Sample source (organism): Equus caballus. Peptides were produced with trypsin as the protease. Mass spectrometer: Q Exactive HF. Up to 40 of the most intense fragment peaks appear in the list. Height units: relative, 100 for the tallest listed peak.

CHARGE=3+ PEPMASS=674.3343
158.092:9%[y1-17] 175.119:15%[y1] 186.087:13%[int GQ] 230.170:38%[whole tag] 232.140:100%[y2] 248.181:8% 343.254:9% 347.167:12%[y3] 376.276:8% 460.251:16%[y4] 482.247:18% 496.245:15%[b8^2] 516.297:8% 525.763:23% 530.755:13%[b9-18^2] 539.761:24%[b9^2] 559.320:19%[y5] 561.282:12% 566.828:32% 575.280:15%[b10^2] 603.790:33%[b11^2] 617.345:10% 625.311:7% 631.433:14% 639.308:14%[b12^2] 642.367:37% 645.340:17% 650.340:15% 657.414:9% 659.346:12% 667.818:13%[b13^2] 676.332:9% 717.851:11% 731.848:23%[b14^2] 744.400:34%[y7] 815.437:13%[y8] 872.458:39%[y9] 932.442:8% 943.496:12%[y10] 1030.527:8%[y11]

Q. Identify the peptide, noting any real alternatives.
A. (+229.16)-RMGEGSGSSAGAGQVLDGR
Match confidence: very strong, 99%
Close rivals: nothing close

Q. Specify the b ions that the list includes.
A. b8, b9, b10, b11, b12, b13 and b14.

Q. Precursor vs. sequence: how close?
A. The mass error is -7.3 ppm, as the calculated m/z is 674.3392.